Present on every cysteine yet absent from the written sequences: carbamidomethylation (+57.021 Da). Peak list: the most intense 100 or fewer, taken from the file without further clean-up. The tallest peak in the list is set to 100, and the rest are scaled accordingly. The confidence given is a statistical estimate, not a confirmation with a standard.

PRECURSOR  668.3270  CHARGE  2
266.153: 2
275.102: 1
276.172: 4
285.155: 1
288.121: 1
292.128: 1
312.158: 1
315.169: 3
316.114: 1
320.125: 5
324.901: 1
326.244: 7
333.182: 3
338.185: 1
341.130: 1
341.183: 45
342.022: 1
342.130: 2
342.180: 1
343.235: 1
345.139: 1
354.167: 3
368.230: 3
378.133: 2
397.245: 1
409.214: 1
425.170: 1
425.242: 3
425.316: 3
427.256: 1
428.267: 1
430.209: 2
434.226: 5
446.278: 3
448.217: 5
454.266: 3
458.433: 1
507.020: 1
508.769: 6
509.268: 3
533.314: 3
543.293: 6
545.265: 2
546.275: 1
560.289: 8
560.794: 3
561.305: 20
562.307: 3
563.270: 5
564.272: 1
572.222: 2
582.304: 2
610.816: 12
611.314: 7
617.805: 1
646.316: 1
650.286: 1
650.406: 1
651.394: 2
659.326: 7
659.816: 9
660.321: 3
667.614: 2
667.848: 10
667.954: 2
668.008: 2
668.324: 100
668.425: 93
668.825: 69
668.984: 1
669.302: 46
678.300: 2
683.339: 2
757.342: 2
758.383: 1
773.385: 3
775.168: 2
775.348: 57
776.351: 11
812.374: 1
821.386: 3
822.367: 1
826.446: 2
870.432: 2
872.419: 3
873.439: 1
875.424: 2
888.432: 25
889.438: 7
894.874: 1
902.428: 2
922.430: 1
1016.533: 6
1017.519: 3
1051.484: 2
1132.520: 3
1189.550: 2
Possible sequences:
1. DGFKLPDETEGK 99%
Elemental formula: C58H90N14O22 | Monoisotopic mass: 1334.6354 Da | Mass error: +3.0 ppm | Share of listed intensity explained: 59% | Protein match: Phosphoglucosamine mutase (glmM, Q1D498) | Protein's organism: Myxococcus xanthus | Observed mass: 1334.639 Da
Explained peaks: 333.182 = y3, 434.226 = y4, 563.270 = y5, 678.300 = y6, 775.348 = y7, 888.432 = y8, 1016.533 = y9, 508.769 = y9 2+, 582.304 = y10 2+, 610.816 = y11 2+, 320.125 = b3, 448.217 = b4, 561.305 = b5, 773.385 = b7, 902.428 = b8, 1132.520 = b10, 1189.550 = b11, 315.169 = y3-H2O, 545.265 = y5-H2O, 757.342 = y7-H2O, 870.432 = y8-H2O, 430.209 = b4-H2O, 543.293 = b5-H2O, 292.128 = a3, 533.314 = a5, 659.326 = prec-H2O 2+, 659.816 = prec-NH3 2+, 668.324 = prec 2+, 276.172 = internal-FK, 288.121 = internal-TEG, 342.130 = internal-PDE, 446.278 = internal-GFKL, 454.266 = internal-KLPD, 572.222 = internal-PDETE, 509.268 = y9 2+ M+1, 562.307 = b5 M+1, 564.272 = y5 M+1, 611.314 = y11 2+ M+1, 660.321 = prec-NH3 2+ M+1, 668.825 = prec 2+ M+1, 776.351 = y7 M+1, 889.438 = y8 M+1

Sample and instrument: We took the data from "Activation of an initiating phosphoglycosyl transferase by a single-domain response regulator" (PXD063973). The sample comes from Myxococcus xanthus DK 1622. The sample: strain: DK1622 background; material: cells. Enzymatic digestion was performed using trypsin. The fragmentation method was HCD, and the measurements were made on Orbitrap Exploris 480.